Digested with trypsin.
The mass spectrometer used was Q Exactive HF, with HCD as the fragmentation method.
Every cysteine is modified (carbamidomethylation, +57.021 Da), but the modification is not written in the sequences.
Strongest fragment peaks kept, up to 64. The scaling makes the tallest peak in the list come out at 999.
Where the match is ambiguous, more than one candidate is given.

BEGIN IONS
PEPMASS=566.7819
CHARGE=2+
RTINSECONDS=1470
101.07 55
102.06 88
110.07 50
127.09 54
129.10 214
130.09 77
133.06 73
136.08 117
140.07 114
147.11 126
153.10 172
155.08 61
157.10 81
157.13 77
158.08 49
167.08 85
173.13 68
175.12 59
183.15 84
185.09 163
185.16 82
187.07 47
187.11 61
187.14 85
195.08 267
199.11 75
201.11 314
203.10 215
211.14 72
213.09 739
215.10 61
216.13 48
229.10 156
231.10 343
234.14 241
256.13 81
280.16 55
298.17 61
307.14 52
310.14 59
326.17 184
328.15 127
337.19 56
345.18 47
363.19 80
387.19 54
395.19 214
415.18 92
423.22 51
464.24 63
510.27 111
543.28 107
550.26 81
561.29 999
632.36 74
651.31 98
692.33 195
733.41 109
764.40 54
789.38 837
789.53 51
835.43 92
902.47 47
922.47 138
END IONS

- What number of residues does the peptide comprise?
  It contains 10 residues.

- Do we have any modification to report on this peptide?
  None to report.

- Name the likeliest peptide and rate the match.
  ETIPMPTESK
P(correct): 99%

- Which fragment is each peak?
  561.29 (y5), 789.38 (y7), 213.09 (b2-H2O), 231.10 (b2), 201.11 (internal PM-CO), 234.14 (y2), 203.10 (a2), 395.19 (y7 2+), 129.10 (y1-H2O), 692.33 (y6), 326.17 (b3-H2O), 229.10 (internal PM), 328.15 (internal PTE), 147.11 (y1), 543.28 (y5-H2O), 651.31 (b6-H2O), 415.18 (internal PTES), 102.06 (a1), 183.15 (internal IP-CO), 363.19 (y3), 130.09 (y1-NH3), 199.11 (internal PT), 211.14 (internal IP), 464.24 (y4), 310.14 (internal PTE-H2O), 423.22 (b4-H2O), 216.13 (y2-H2O), 902.47 (y8), 345.18 (y3-H2O)